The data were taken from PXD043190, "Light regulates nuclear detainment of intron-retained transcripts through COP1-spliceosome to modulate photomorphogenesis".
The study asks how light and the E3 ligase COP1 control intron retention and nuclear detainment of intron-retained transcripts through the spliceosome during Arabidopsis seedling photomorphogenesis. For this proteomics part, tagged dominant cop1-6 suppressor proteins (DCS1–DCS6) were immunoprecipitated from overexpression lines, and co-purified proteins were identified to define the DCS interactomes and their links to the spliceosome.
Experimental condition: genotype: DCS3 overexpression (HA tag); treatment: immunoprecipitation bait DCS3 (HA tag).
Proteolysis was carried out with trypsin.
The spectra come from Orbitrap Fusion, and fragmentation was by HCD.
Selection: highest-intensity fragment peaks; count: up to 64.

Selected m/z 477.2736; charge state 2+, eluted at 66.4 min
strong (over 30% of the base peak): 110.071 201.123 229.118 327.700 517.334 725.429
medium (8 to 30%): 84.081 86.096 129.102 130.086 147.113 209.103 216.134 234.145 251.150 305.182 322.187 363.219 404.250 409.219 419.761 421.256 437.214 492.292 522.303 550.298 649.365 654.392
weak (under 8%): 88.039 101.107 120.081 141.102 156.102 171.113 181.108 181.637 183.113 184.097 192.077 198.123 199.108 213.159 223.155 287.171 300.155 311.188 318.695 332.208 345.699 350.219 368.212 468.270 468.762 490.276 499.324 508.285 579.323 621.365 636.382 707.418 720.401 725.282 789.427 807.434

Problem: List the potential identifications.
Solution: DLAHLVASK
P(correct): 0.99

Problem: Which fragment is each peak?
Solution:
- 84.08: Imm-K-NH3
- 86.10: Imm-L/I
- 88.04: a1
- 101.11: Imm-K
- 110.07: Imm-H
- 129.10: y1-H2O
- 130.09: y1-NH3
- 147.11: y1
- 171.11: int. VA
- 181.11: int. AH-CO
- 201.12: a2
- 209.10: int. AH
- 213.16: int. LV
- 216.13: y2-H2O
- 223.16: int. HL-CO
- 229.12: b2
- 234.15: y2
- 251.15: int. HL
- 287.17: y3-H2O
- 300.16: b3
- 305.18: y3
- 318.70: y6-H2O²⁺
- 322.19: int. LAH
- 327.70: y6²⁺
- 350.22: int. HLV
- 363.22: y7²⁺
- 404.25: y4
- 409.22: a4
- 419.76: y8²⁺
- 421.26: int. AHLV
- 437.21: b4
- 468.27: p-H2O²⁺
- 468.76: p-NH3²⁺
- 499.32: y5-H2O
- 517.33: y5
- 522.30: a5
- 550.30: b5
- 636.38: y6-H2O
- 649.37: b6
- 654.39: y6
- 707.42: y7-H2O
- 720.40: b7
- 725.43: y7
- 789.43: b8-H2O
- 807.43: b8

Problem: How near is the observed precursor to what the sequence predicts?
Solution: The m/z should be 477.2744 in theory, so the error is -1.6 ppm.

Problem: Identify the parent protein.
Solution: Glyceraldehyde-3-phosphate dehydrogenase GAPB, chloroplastic (GAPB, P25857), residues 409 to 417 (other genes whose proteins hold it: 2).

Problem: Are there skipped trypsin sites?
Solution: Zero.